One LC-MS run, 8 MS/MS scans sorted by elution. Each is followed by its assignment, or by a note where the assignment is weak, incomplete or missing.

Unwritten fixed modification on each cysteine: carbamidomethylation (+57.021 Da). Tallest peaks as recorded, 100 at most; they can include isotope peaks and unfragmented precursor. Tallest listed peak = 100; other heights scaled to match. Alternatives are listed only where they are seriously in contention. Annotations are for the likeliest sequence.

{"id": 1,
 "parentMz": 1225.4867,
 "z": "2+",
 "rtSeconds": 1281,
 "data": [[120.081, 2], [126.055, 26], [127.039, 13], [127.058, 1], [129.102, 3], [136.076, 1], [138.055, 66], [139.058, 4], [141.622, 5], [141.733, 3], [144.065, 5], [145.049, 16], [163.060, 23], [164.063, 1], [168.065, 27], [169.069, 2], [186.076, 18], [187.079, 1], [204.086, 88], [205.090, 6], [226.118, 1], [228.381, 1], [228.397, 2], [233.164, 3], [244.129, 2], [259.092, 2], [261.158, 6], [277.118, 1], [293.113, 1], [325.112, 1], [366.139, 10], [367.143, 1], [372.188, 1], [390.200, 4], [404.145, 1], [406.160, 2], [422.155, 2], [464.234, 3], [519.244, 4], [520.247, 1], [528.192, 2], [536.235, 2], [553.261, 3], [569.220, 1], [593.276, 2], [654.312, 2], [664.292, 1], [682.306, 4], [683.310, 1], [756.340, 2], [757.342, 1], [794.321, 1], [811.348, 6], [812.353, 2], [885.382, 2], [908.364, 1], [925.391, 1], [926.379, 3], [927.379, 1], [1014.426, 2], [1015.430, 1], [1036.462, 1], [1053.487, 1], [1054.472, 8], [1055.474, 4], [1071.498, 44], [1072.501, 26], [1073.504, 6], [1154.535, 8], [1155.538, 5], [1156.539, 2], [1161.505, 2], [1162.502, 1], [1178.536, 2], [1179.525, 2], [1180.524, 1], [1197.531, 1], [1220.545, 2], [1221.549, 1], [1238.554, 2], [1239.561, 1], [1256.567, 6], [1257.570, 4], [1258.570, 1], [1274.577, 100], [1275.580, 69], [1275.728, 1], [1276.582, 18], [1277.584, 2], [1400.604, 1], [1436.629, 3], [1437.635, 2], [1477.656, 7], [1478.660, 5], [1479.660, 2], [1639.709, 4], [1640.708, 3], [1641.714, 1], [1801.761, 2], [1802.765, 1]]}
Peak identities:
1274.577: Y1
204.086: ox HexNAc
1275.580: Y1 isotope
138.055: ox HexNAc fragment
1071.498: Y0
168.065: ox HexNAc-2H2O
1072.501: Y0 isotope
186.076: ox HexNAc-H2O
1276.582: Y1 2nd isotope
366.139: ox HexHexNAc
1477.656: Y2
205.090: ox HexNAc isotope
811.348: b6
261.158: b2
1073.504: Y0 2nd isotope
1478.660: Y2 isotope
144.065: ox HexNAc fragment
682.306: b5
519.244: b4
139.058: ox HexNAc fragment isotope
1639.709: Y3
390.200: b3
233.164: a2
553.261: y4
1640.708: Y3 isotope
129.102: y1-H2O
812.353: b6 isotope
1479.660: Y2 2nd isotope
654.312: a5
169.069: ox HexNAc-2H2O isotope
120.081: Imm-F
422.155: internal-EEY
406.160: internal-FEE
1277.584: Y1 3rd isotope
528.192: ox Hex2HexNAc
259.092: internal-EE
1801.761: Y4
536.235: y4-NH3
244.129: y2-NH3
683.310: b5 isotope
293.113: internal-EY
1802.765: Y4 isotope
404.145: internal-EEY-H2O
925.391: b7
187.079: ox HexNAc-H2O isotope
664.292: b5-H2O
520.247: b4 isotope
372.188: b3-H2O
136.076: Imm-Y
367.143: ox HexHexNAc isotope
277.118: internal-FE
908.364: b7-NH3
1641.714: Y3 2nd isotope
569.220: internal-FEEY
Best hit: LFEEYEN[+1378.4757]K
Estimated confidence: probable
Other possibilities: none close
Modifications: an N-glycan of composition HexNAc2Hex6 on N7; Formula: C101H156N12O57; Explained intensity: 77%; Neutral mass: 2448.959 Da; Stretches of unproven order: L1-F2

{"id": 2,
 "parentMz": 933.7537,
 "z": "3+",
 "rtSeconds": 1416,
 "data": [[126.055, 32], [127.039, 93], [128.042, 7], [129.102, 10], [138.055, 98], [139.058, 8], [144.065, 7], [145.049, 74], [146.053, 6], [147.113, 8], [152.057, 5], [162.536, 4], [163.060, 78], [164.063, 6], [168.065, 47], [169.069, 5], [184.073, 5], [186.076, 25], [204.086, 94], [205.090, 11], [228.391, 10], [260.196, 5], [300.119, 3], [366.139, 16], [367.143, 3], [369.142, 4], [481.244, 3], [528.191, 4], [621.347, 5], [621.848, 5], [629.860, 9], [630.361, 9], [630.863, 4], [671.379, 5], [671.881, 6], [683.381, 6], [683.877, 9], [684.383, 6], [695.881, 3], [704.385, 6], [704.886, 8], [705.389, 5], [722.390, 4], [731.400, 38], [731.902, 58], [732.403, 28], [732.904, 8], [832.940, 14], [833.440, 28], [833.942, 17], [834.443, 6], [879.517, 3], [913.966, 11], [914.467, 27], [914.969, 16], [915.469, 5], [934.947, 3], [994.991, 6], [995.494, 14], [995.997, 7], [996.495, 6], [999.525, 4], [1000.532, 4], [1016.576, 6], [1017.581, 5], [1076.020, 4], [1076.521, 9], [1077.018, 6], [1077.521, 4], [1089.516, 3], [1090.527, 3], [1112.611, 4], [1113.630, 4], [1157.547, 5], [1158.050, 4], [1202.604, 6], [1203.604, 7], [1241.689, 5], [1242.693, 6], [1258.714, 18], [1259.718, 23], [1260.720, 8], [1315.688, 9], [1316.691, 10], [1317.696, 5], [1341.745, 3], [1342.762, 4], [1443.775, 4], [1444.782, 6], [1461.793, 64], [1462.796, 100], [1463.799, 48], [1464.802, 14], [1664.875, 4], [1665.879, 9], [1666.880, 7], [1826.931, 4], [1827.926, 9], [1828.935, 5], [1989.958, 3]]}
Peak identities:
1462.796: Y1 isotope
138.055: ox HexNAc fragment
204.086: ox HexNAc
1461.793: Y1
731.902: Y1++ isotope
1463.799: Y1 2nd isotope
168.065: ox HexNAc-2H2O
731.400: Y1++
833.440: Y2++ isotope
732.403: Y1++ 2nd isotope
186.076: ox HexNAc-H2O
1259.718: Y0 isotope
1258.714: Y0
833.942: Y2++ 2nd isotope
366.139: ox HexHexNAc
832.940: Y2++
1464.802: Y1 3rd isotope
913.966: Y3++
205.090: ox HexNAc isotope
129.102: y1-H2O
1076.521: Y5++ isotope
630.361: Y0++ isotope
629.860: Y0++
1827.926: Y3 isotope
1260.720: Y0 2nd isotope
139.058: ox HexNAc fragment isotope
732.904: Y1++ 3rd isotope
147.113: y1
144.065: ox HexNAc fragment
834.443: Y2++ 3rd isotope
1077.018: Y5++ 2nd isotope
1016.576: y8
994.991: Y4++
169.069: ox HexNAc-2H2O isotope
1017.581: y8 isotope
260.196: y2
1828.935: Y3 2nd isotope
630.863: Y0++ 2nd isotope
1826.931: Y3
528.191: ox Hex2HexNAc
999.525: b8
1664.875: Y2
1077.521: Y5++ 3rd isotope
1112.611: b9
1076.020: Y5++
1000.532: b8 isotope
879.517: y7
367.143: ox HexHexNAc isotope
Best hit: KN[+1540.5285]HTYELLIK
Estimated confidence: probable
Other possibilities: none close
Modifications: an N-glycan of composition HexNAc2Hex7 on N2; Formula: C116H191N17O61; Explained intensity: 61%; Neutral mass: 2798.239 Da; Stretches of unproven order: K1-N2, T4-L8

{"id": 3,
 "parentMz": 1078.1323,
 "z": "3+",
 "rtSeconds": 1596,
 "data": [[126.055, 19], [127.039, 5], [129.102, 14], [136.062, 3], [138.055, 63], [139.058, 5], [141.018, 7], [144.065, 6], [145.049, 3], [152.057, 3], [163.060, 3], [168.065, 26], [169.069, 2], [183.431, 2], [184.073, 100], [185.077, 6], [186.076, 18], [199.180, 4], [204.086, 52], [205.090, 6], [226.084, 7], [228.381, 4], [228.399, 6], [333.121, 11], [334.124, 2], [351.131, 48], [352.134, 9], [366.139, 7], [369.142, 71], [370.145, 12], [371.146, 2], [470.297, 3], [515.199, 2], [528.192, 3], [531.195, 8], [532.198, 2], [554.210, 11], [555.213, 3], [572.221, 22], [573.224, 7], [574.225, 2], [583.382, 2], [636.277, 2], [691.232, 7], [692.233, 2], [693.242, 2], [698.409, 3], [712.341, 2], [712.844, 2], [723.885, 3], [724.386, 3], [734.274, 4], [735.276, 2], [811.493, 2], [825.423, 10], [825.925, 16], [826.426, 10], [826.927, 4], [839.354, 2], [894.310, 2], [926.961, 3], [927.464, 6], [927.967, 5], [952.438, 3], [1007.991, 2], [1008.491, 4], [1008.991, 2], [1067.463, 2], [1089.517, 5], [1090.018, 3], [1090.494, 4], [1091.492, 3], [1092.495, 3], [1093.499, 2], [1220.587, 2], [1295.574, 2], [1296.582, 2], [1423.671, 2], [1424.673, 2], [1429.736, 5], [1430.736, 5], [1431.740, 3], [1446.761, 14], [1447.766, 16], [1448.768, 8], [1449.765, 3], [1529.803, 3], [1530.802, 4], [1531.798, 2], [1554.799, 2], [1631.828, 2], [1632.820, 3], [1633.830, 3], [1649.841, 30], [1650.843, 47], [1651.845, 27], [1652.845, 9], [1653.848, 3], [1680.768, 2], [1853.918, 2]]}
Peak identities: none made
Best hit: unassigned
Neutral mass: 3231.375 Da

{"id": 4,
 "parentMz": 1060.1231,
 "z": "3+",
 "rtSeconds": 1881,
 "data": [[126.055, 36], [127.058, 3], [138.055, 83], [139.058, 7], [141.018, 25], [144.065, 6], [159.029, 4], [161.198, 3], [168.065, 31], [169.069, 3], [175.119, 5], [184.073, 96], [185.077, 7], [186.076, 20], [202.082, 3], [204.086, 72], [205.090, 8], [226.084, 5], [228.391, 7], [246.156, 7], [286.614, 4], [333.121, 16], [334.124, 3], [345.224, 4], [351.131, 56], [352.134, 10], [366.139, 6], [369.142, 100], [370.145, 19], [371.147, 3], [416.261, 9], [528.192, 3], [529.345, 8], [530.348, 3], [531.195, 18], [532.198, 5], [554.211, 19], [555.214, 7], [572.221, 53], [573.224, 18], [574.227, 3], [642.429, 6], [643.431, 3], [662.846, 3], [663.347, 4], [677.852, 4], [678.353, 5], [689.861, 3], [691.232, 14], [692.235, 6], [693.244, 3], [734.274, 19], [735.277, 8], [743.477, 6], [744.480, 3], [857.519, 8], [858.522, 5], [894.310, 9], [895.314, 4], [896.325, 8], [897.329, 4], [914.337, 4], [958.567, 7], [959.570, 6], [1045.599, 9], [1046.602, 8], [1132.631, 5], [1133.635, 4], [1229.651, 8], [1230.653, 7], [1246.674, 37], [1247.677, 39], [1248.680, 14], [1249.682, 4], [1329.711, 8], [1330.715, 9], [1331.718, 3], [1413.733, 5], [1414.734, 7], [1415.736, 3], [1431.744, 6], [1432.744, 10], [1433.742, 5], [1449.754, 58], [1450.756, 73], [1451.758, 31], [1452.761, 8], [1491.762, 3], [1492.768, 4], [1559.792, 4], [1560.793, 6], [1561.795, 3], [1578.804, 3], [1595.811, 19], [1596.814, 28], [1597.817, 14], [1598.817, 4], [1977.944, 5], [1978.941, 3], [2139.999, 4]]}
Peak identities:
184.073: b2-H2O
138.055: ox HexNAc fragment
1450.756: Y1 isotope
204.086: ox HexNAc
1449.754: Y1
1247.677: Y0 isotope
1246.674: Y0
168.065: ox HexNAc-2H2O
1451.758: Y1 2nd isotope
1596.814: Y1+Fuc isotope
186.076: ox HexNAc-H2O
1595.811: Y1+Fuc
1248.680: Y0 2nd isotope
1597.817: Y1+Fuc 2nd isotope
1045.599: y10
416.261: y4
1452.761: Y1 3rd isotope
529.345: y5
1046.602: y10 isotope
205.090: ox HexNAc isotope
857.519: y8
246.156: y2
139.058: ox HexNAc fragment isotope
958.567: y9
185.077: b2-H2O isotope
366.139: ox HexHexNAc
642.429: y6
144.065: ox HexNAc fragment
743.477: y7
959.570: y9 isotope
858.522: y8 isotope
1132.631: y11
175.119: y1
1598.817: Y1+Fuc 3rd isotope
1133.635: y11 isotope
345.224: y3
1249.682: Y0 3rd isotope
169.069: ox HexNAc-2H2O isotope
202.082: b2
530.348: y5 isotope
744.480: y7 isotope
528.192: ox Hex2HexNAc
643.431: y6 isotope
Best hit: N[+1930.6923]SSTNTLLAVAR selected as M+1
Estimated confidence: probable
Other possibilities: none close
Modifications: an N-glycan of composition HexNAc4Hex6Fuc1 on N1; Formula: C125H213N21O73; Explained intensity: 56%; Neutral mass: 3177.347 Da (M+1 peak); Stretches of unproven order: none

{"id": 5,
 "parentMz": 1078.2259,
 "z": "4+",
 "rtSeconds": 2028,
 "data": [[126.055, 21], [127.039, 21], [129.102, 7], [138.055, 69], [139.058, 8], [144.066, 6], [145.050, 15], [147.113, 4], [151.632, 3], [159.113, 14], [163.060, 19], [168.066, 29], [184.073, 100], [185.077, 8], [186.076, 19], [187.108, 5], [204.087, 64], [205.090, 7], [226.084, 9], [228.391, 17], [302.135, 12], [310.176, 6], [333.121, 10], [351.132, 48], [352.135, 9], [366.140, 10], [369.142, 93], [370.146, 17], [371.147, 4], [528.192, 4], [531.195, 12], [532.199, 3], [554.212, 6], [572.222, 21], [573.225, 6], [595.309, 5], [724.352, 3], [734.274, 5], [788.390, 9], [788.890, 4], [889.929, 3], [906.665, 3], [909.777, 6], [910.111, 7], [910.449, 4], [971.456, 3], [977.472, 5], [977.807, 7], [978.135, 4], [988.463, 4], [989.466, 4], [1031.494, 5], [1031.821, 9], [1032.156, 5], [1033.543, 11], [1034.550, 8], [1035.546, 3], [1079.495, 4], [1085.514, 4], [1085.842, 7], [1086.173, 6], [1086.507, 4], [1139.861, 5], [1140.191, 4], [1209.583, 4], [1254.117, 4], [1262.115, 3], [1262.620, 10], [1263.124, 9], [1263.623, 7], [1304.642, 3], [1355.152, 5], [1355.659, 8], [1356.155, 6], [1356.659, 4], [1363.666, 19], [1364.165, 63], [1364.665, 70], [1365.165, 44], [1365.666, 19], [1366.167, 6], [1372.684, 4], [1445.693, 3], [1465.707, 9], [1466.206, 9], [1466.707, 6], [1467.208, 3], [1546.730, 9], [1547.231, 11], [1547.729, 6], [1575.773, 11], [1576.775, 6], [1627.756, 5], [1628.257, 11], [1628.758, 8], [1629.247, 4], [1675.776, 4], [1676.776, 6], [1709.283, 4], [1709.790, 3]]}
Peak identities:
1364.665: Y1++ 2nd isotope
138.055: ox HexNAc fragment
204.087: ox HexNAc
1364.165: Y1++ isotope
1365.165: Y1++ 3rd isotope
168.066: ox HexNAc-2H2O
1363.666: Y1++
186.076: ox HexNAc-H2O
159.113: a2
302.135: b3
1033.543: b10-H2O
366.140: ox HexHexNAc
1262.620: Y0++ isotope
1263.124: Y0++ 2nd isotope
1034.550: b10-H2O isotope
139.058: ox HexNAc fragment isotope
1263.623: Y0++ 3rd isotope
129.102: y1-H2O
205.090: ox HexNAc isotope
144.066: ox HexNAc fragment
310.176: y2
595.309: y5
187.108: b2
989.466: y8 isotope
988.463: y8
528.192: ox Hex2HexNAc
147.113: y1
1035.546: b10-H2O 2nd isotope
724.352: y6
1262.115: Y0++
Best hit: SVDITNGVKHPN[+1784.6344]SSVTYEGVEYK selected as M+2
Estimated confidence: probable
Other possibilities: none close
Modifications: an N-glycan of composition HexNAc4Hex6 on N12; Formula: C178H283N33O89; Explained intensity: 42%; Neutral mass: 4308.874 Da (M+2 peak); Stretches of unproven order: S1-V2, I4-V15, T16-Y17, G19-E21

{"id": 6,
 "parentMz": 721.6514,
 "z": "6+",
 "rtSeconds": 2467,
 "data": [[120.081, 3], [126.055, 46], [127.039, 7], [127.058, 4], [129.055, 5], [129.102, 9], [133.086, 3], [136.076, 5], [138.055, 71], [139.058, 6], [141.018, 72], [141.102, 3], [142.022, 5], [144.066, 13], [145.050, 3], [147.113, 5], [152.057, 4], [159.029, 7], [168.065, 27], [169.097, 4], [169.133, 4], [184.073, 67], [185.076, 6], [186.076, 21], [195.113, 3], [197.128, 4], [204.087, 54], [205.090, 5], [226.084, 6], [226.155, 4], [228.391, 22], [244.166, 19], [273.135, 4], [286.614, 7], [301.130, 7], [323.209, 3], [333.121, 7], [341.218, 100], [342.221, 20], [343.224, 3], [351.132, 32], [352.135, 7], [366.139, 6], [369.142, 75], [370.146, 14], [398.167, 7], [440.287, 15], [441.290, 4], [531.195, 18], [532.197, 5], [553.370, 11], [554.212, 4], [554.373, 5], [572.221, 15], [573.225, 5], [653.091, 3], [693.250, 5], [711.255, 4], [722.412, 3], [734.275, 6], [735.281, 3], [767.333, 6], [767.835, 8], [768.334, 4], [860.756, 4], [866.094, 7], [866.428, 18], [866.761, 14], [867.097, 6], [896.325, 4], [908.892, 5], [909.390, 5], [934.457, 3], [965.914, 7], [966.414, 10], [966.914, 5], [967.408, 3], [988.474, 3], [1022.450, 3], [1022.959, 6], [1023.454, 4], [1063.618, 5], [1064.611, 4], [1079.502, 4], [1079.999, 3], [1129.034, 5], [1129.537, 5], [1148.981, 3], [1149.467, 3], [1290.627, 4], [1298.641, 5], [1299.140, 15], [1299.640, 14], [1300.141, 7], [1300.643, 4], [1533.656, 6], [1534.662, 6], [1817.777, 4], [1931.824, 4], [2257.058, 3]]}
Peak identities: none made
Best hit: unassigned
Neutral mass: 4323.865 Da

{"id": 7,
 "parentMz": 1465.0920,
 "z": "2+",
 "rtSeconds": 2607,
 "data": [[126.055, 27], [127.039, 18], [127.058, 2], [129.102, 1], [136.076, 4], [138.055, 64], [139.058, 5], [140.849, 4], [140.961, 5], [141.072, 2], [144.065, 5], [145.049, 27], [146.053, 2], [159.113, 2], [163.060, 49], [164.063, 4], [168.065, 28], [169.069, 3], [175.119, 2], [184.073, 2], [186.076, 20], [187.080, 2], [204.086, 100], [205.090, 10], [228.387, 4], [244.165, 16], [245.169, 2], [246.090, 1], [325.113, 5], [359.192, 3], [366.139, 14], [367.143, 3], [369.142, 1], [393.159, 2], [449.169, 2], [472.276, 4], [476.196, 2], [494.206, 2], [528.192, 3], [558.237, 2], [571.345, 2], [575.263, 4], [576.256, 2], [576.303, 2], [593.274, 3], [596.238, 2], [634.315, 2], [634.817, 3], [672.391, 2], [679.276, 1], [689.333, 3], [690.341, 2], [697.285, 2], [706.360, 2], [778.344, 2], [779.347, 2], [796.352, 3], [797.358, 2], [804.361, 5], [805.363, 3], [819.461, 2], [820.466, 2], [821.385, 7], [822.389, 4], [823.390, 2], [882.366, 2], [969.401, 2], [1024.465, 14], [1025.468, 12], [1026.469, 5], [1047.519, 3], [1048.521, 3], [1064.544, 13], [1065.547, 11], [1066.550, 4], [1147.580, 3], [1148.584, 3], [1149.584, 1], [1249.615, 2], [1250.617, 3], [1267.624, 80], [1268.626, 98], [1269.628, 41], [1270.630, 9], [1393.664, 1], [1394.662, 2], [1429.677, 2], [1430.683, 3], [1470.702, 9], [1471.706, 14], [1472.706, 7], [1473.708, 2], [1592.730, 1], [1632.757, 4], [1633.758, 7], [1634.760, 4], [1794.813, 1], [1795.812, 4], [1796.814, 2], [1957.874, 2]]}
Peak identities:
204.086: ox HexNAc
1268.626: Y1 isotope
1267.624: Y1
138.055: ox HexNAc fragment
1269.628: Y1 2nd isotope
168.065: ox HexNAc-2H2O
186.076: ox HexNAc-H2O
244.165: y2
366.139: ox HexHexNAc
1471.706: Y2 isotope
1064.544: Y0
1065.547: Y0 isotope
205.090: ox HexNAc isotope
1270.630: Y1 3rd isotope
1470.702: Y2
1633.758: Y3 isotope
821.385: b7
1472.706: Y2 2nd isotope
139.058: ox HexNAc fragment isotope
144.065: ox HexNAc fragment
804.361: b7-NH3
822.389: b7 isotope
1066.550: Y0 2nd isotope
1632.757: Y3
472.276: y4
1634.760: Y3 2nd isotope
575.263: b5-H2O
528.192: ox Hex2HexNAc
367.143: ox HexHexNAc isotope
593.274: b5
634.817: Y1++ isotope
169.069: ox HexNAc-2H2O isotope
805.363: b7-NH3 isotope
689.333: b6-NH3
359.192: y3
819.461: y7
245.169: y2 isotope
571.345: y5
393.159: b3
634.315: Y1++
672.391: y6
1473.708: Y2 3rd isotope
494.206: b4
706.360: b6
187.080: ox HexNAc-H2O isotope
476.196: b4-H2O
823.390: b7 2nd isotope
820.466: y7 isotope
690.341: b6-NH3 isotope
1794.813: Y4
129.102: y1-H2O
246.090: b2
Best hit: MN[+1864.6342]FTVLDPK
Estimated confidence: probable
Other possibilities: none close
Modifications: an N-glycan of composition HexNAc2Hex9 on N2; Formula: C118H193N13O69S; Explained intensity: 72%; Neutral mass: 2928.169 Da; Stretches of unproven order: M1-N2, P8-K9

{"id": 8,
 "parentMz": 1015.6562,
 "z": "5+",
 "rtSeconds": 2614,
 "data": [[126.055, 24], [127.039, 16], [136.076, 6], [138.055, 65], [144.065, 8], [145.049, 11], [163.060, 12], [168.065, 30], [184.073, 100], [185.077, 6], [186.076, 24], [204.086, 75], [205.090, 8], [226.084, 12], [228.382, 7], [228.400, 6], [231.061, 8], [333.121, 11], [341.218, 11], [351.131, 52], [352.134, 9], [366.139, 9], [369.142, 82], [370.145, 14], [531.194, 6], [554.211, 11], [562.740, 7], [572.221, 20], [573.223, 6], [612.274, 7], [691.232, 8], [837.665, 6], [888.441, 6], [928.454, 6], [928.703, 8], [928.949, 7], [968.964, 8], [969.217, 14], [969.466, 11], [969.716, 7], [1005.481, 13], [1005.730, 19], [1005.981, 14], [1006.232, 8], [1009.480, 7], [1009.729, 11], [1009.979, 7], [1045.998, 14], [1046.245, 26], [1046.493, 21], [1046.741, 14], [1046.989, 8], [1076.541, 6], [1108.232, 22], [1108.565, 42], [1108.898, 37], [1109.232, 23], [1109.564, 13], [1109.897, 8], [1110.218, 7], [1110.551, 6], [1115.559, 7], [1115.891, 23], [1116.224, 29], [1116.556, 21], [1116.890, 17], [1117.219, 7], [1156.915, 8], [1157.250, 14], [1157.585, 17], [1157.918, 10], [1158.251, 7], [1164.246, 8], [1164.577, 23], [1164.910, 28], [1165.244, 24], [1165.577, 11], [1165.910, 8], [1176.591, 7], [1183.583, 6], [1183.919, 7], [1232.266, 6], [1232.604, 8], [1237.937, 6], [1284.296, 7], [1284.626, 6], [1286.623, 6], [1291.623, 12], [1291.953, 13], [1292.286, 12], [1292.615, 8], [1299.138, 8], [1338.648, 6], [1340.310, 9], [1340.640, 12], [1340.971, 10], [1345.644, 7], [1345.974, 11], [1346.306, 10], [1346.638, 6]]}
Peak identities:
204.086: ox HexNAc
138.055: ox HexNAc fragment
1108.565: Y1+++ isotope
1108.898: Y1+++ 2nd isotope
168.065: ox HexNAc-2H2O
186.076: ox HexNAc-H2O
1109.232: Y1+++ 3rd isotope
1108.232: Y1+++
366.139: ox HexHexNAc
144.065: ox HexNAc fragment
231.061: b2
205.090: ox HexNAc isotope
612.274: b11++
562.740: b10++
136.076: Imm-Y
Best hit: DDASIQHGHYVVAGVPARNSSTNTLLAVAR with an N-glycan of about 1955 Da, composition not settled
Estimated confidence: probable
Other possibilities: none close
Neutral mass: 5073.245 Da

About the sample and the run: Species listed for the study: Spodoptera frugiperda and Trichoplusia ni. Sample details: strain: Sf9; material: whole cell lysate; medium: IPL-41 medium without additives; time: 4 days; extract: tryptic glycopeptides, IP-HILIC enriched; fraction: IP-HILIC fraction 35. The peptides result from digestion with trypsin. Instrument of acquisition: Orbitrap Exploris 480.